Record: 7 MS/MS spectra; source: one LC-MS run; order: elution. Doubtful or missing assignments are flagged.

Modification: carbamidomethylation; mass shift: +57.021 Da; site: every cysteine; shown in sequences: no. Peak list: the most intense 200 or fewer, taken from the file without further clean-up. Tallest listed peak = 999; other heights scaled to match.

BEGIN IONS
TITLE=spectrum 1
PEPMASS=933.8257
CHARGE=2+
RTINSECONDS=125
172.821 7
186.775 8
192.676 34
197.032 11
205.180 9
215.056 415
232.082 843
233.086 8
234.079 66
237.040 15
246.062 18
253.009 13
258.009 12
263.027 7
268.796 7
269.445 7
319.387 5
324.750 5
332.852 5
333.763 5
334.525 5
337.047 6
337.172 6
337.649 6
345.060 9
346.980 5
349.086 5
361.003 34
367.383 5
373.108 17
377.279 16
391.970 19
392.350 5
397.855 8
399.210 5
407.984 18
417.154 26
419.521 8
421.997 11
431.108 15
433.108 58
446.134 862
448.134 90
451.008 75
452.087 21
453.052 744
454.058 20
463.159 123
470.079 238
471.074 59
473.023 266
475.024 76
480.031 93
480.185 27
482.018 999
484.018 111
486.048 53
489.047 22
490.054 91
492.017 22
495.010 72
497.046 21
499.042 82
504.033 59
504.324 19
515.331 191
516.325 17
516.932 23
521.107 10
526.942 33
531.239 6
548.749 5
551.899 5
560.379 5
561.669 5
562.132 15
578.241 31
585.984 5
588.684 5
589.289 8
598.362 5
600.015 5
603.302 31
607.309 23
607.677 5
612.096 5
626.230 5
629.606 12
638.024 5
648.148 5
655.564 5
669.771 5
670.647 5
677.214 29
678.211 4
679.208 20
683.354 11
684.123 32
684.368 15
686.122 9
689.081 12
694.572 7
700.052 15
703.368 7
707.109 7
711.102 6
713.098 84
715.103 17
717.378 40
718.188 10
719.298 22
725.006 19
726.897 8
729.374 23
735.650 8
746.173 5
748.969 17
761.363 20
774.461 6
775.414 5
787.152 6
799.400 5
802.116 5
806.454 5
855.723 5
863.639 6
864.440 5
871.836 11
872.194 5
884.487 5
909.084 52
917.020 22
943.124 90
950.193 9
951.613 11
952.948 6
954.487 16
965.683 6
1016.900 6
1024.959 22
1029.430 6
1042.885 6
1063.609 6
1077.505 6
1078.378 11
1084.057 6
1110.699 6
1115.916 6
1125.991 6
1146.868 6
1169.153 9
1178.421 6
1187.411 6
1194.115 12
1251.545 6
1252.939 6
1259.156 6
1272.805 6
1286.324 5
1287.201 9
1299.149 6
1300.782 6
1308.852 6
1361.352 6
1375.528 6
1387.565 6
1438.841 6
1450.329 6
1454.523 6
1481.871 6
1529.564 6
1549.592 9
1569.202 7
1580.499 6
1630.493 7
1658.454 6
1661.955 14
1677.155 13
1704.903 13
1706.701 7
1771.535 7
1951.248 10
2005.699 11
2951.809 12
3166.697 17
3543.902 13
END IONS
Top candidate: not identified

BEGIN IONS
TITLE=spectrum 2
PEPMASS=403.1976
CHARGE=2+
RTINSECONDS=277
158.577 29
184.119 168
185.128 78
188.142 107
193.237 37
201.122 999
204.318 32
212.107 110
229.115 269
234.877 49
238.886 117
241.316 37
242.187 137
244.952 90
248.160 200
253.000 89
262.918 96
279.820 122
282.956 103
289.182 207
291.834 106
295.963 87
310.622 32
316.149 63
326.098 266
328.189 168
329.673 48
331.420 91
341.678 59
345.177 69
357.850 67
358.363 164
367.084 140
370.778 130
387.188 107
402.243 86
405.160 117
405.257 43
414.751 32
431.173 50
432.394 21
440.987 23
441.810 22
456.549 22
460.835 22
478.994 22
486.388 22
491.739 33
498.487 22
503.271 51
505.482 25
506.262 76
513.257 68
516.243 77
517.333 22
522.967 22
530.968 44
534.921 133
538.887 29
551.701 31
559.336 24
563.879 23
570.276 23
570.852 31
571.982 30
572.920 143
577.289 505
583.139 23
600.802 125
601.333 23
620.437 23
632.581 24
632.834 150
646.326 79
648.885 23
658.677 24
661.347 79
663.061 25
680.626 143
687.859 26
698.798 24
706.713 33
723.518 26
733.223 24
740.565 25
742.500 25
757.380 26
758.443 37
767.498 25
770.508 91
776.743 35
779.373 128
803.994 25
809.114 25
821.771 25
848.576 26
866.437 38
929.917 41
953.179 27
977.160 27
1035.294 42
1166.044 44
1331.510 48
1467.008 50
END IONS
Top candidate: no confident match

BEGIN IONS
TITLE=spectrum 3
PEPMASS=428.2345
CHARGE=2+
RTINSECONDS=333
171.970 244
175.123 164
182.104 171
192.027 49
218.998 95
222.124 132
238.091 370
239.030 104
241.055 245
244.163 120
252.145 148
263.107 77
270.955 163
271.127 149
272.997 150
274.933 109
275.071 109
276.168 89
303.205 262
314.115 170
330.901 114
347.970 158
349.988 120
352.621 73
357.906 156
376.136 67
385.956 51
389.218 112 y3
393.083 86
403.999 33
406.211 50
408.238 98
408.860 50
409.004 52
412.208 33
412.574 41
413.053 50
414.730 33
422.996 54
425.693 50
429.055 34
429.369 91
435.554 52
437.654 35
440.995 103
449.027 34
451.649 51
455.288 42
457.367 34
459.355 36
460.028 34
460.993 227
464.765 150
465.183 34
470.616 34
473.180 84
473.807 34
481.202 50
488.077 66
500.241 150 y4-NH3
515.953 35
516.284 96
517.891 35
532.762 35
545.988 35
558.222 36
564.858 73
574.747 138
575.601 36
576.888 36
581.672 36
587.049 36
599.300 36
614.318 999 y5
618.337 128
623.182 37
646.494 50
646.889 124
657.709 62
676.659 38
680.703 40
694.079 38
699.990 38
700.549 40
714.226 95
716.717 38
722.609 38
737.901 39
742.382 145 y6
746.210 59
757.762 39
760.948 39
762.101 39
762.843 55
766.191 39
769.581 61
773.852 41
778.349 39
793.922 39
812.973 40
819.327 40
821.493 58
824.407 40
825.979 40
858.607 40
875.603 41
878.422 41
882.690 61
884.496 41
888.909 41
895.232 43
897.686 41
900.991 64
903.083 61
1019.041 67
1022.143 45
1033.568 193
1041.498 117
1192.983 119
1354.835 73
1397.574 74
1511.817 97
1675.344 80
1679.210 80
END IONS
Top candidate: IQPQVDR (uncertain, 40%)

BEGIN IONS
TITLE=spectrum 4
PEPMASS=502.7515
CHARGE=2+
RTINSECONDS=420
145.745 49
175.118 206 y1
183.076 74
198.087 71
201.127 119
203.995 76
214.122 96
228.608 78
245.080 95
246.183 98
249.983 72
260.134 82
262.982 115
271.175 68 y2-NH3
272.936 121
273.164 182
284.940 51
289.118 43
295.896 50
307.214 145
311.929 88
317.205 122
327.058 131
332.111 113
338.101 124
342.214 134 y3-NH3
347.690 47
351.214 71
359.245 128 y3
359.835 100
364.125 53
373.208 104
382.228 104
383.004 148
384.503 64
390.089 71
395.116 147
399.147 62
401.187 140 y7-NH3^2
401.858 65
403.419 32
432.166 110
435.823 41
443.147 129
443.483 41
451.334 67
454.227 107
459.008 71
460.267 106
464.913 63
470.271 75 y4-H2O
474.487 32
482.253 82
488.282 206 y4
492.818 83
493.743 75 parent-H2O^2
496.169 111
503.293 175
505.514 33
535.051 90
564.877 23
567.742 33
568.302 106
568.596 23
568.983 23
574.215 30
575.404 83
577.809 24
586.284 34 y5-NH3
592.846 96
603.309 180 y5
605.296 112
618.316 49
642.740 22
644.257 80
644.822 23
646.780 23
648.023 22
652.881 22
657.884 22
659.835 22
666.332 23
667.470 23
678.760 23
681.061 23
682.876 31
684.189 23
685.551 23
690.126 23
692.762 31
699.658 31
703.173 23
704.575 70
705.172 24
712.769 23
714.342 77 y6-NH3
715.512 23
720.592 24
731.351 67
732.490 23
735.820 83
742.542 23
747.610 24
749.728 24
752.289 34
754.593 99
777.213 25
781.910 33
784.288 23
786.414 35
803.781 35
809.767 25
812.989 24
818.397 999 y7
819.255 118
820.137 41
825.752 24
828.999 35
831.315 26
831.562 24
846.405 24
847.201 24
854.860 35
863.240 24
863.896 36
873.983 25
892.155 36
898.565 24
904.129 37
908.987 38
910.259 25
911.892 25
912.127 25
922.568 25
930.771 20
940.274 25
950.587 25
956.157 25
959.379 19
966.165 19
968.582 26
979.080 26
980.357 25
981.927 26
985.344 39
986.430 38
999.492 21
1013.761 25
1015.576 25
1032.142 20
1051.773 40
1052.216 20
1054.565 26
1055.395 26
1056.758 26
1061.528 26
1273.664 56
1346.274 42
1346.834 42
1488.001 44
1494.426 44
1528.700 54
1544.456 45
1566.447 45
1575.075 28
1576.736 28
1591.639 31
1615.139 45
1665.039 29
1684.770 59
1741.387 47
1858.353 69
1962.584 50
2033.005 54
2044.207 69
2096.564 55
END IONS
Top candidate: SVSQDEALR (probable, 95%)
Modified residues: none
Precursor mass error: -5.0 ppm
Protein match: Transducer protein Htr6 (htr6, B0R461)
Protein's organism: Halobacterium salinarum

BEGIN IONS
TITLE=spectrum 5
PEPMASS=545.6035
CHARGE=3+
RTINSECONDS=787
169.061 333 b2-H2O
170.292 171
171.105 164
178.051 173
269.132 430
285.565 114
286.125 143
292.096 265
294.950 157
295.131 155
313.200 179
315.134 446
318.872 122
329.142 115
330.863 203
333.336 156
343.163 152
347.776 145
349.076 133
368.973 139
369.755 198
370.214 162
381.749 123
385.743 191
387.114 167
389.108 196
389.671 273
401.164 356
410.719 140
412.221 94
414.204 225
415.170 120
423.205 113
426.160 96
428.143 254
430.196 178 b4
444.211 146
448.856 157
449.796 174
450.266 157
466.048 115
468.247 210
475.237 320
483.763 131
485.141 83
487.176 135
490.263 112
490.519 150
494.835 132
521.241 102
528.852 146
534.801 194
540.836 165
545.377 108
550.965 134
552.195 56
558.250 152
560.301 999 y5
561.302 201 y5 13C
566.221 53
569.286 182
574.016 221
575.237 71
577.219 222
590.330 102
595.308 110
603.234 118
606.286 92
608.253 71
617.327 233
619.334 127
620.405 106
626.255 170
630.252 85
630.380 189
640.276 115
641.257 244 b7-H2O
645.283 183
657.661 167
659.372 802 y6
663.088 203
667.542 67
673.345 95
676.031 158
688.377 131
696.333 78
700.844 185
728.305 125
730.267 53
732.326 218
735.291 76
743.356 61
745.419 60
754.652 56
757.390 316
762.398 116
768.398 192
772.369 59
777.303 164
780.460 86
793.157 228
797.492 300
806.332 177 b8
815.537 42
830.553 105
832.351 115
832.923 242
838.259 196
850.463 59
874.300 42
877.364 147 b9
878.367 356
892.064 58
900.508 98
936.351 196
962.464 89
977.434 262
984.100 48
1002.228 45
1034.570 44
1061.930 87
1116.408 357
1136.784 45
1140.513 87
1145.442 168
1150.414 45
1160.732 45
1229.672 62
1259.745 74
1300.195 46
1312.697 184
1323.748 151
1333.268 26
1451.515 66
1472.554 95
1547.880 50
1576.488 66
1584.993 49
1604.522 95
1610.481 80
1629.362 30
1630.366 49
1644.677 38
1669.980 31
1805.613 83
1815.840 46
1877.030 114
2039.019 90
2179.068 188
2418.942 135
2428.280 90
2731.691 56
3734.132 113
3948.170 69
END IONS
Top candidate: ADKDGDGFAVVANEVK (probable, 90%)
Modified residues: none
Precursor mass error: -3.7 ppm
Protein match: Transducer protein Htr6 (htr6, B0R461)
Protein's organism: Halobacterium salinarum

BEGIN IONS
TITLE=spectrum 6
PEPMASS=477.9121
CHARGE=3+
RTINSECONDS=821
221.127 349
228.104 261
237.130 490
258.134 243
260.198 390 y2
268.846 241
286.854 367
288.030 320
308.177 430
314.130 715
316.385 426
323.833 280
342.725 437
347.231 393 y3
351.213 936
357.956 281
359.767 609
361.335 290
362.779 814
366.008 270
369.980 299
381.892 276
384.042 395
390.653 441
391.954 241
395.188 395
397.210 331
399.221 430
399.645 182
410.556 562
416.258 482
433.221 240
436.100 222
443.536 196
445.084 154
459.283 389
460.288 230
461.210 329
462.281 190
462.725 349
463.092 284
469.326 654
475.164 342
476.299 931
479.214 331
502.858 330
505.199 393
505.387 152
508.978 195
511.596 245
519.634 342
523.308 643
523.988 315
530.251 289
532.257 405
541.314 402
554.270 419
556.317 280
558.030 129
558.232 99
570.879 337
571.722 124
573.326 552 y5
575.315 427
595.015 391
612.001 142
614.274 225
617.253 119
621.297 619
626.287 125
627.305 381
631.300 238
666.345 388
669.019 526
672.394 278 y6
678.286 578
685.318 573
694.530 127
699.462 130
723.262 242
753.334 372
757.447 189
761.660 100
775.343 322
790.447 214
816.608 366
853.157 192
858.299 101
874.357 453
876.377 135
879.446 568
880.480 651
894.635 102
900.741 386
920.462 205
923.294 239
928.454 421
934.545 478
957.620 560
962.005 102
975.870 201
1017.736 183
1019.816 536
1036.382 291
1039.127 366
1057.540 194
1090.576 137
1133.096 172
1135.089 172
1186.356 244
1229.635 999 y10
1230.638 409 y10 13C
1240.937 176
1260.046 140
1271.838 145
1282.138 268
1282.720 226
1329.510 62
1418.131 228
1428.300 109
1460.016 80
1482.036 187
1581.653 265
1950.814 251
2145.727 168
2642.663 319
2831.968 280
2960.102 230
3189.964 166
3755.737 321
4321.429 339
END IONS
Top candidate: TTYWAHVPESLK (probable, 90%)
Modified residues: none
Precursor mass error: -3.4 ppm
Protein match: Flagellin B3 (flaB3, P13078)
Protein's organism: Halobacterium salinarum

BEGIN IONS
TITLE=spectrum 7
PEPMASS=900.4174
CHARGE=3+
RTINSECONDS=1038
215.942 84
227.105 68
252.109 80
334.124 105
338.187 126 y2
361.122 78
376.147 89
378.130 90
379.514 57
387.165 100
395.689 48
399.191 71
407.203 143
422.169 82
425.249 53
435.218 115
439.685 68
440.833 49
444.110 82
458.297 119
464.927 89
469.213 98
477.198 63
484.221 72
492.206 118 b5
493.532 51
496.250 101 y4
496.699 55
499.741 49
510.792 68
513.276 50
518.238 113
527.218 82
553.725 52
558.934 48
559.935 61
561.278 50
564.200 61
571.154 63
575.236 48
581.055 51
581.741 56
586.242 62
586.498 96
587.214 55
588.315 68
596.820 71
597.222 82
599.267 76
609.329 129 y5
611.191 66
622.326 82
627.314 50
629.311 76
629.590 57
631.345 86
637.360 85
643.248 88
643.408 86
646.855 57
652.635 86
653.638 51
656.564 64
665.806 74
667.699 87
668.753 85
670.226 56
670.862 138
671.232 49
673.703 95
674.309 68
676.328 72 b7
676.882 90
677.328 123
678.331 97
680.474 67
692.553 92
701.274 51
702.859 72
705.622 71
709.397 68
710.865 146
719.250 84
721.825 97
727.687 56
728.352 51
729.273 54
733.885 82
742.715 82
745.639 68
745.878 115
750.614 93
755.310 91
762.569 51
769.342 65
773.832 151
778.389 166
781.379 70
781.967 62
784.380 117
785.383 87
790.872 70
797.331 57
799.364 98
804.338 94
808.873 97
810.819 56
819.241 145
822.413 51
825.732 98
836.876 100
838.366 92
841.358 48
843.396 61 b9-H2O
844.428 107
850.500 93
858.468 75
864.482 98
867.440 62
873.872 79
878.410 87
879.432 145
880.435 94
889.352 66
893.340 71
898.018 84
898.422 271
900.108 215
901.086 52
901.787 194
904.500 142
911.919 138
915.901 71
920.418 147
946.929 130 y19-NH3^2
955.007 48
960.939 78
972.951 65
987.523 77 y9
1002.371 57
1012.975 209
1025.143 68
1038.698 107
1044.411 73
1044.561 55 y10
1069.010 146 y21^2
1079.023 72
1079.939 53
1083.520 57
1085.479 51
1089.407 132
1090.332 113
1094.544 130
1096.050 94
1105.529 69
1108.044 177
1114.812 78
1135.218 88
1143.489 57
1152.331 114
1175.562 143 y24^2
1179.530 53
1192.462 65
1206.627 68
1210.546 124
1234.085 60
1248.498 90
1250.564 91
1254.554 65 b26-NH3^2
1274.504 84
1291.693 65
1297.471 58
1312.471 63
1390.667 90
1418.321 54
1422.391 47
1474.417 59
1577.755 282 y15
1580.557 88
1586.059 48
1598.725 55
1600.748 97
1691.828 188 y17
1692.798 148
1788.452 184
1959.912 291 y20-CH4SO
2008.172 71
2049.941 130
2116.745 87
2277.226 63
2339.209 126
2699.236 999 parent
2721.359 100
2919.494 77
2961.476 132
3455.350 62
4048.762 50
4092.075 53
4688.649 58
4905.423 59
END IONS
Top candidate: AYDAAALNAM[Oxidation]GGPSSDFGHAAVLSAYR (probable, 90%)
Modified residues: oxidation on M10
Precursor mass error: -5.3 ppm
Protein match: Cytochrome-like protein (fbr, P82857)
Protein's organism: Halobacterium salinarum

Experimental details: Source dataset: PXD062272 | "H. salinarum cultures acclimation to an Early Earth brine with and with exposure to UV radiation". Material from Halobacterium salinarum NRC-1 was analysed. Experimental condition: strain: NRC-1; material: cell envelope extract; extract: cell envelope proteins, tryptic digest. The proteins were cleaved with trypsin. The instrument in this experiment was maXis.